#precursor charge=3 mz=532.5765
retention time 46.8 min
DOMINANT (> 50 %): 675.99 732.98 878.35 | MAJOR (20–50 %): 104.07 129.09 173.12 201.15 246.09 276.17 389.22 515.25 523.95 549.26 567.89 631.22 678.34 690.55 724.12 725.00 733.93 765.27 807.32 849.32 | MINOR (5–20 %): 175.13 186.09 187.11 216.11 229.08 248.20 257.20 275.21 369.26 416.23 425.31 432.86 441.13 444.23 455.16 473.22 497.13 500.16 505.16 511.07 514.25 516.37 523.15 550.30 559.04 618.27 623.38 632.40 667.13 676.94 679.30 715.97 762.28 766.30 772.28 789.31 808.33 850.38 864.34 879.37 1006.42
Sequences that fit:
- MNSEKQAEEC[Carbamidomethyl]ITR 0.99
Elemental formula: C62H106N20O25S2; Precursor mass error: -0.2 ppm; Intensity explained: 50%; Backbone bonds with an ion: 11 of 12; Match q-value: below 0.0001; Precursor neutral mass: 1594.708 Da
Fragment ions: 104.07 (Imm-M) | 175.13 (y1) | 229.08 (b2-NH3) | 246.09 (b2) | 275.21 (y4++) | 276.17 (y2) | 389.22 (y3) | 515.25 (b9-H2O++) | 523.95 (b9++) | 549.26 (y4) | 550.30 (y4 isotope) | 567.89 (y9++) | 675.99 (y11++) | 678.34 (y5) | 679.30 (y5 isotope) | 732.98 (y12++) | 789.31 (b7) | 807.32 (y6) | 808.33 (y6 isotope) | 878.35 (y7) | 879.37 (y7 isotope) | 1006.42 (y8)

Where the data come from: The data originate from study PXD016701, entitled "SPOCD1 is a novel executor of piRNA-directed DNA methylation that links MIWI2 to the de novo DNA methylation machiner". The sample derives from Mus musculus. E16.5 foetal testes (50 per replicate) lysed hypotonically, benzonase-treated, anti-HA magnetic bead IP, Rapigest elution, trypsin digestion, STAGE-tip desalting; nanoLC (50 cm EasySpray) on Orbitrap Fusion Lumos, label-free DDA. Experimental condition: material: foetal testis; time: embryonic day 16.5; genotype: Spocd1 HA-tagged (Spocd1HA/+); treatment: benzonase; extract: anti-HA immunoprecipitation. The proteins were cleaved with trypsin. Note that the data were acquired on Orbitrap Fusion Lumos with HCD fragmentation. The fragment scans are low resolution (about ±0.5 m/z).